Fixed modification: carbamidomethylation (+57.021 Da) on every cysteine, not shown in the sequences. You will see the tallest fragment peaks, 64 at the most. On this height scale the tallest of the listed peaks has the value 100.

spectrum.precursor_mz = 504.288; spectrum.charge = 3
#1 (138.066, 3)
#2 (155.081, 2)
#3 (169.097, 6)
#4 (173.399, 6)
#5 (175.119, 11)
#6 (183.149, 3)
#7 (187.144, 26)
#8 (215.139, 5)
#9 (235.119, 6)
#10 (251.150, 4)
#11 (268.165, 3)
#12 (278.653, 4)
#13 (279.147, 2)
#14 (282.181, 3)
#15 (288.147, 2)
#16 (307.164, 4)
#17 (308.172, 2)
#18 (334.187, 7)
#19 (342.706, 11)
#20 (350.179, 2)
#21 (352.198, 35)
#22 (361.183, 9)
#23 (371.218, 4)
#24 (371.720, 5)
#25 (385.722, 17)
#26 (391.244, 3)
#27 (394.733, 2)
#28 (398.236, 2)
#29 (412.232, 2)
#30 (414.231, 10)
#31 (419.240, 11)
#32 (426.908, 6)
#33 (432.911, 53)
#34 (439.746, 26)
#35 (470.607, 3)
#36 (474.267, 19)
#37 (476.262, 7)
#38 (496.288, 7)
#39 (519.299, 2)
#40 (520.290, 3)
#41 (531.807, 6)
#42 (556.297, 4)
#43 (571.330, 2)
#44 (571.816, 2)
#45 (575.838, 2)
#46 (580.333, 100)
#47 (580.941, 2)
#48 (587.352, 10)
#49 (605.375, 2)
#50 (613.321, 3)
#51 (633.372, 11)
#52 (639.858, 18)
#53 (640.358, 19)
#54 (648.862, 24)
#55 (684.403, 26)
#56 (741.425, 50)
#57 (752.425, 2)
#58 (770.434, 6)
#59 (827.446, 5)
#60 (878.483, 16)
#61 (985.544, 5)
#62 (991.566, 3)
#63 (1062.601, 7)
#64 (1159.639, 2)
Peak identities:
y1 +R: 175.119
y3 +AD: 361.183
y4 +L: 474.267
y5 +I: 587.352
y6 +P: 684.403
y6 2+: 342.706
y7 +G: 741.425
y7 2+: 371.218
y8 +H: 878.483
y8 2+: 439.746
y9 +I: 991.566
y9 2+: 496.288
y10 +A: 1062.601
y10 2+: 531.807
y11 2+ +P: 580.333
y12 2+ +H: 648.862
y12 3+: 432.911
y13 3+ +L: 470.607
b2 +TL: 215.139
b3 +H: 352.198
b5 +PA: 520.290
b6 +I: 633.372
b7 +H: 770.434
b7 2+: 385.722
b8 +G: 827.446
b8 2+: 414.231
b10 2+ +PI: 519.299
b11 2+ +L: 575.838
y11-H2O 2+: 571.330
y11-NH3 2+: 571.816
y12-H2O 2+: 639.858
b3-H2O: 334.187
b7-H2O: 752.425
a2: 187.144
a6: 605.375
int(GP): 155.081
int(PA): 169.097
int(HP): 235.119
int(LH): 251.150
int(GPI): 268.165
int(PAI): 282.181
int(IHG): 308.172
int(LHPA): 419.240
int(PAIHG): 476.262
y12-H2O 2+ iso1: 640.358
Candidates, best first:
* TLHPAIHGPILADR: confident
Modifications: none
Chemical formula: C68H111N21O18
Bond coverage: 12 of 13
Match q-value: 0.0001
Protein match: Bifunctional purine biosynthesis protein PurH (purH, A0A0D8FSY9)
Protein positions: 63-76
Stretches of unproven order: A12-D13

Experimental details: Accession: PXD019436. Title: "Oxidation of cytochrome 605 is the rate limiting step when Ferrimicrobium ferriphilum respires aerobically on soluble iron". Sampled organism(s): Ferrimicrobium acidiphilum DSM 19497. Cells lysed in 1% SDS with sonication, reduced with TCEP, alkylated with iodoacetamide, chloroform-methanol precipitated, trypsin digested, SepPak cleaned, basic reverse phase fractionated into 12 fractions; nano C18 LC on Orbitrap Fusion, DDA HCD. Experimental condition: run type: fraction series; strain: DSM 19497; material: cells; fraction: basic reverse phase fraction 10. The proteins were cleaved with trypsin. Fragment spectra were generated by HCD and measured on Orbitrap Fusion.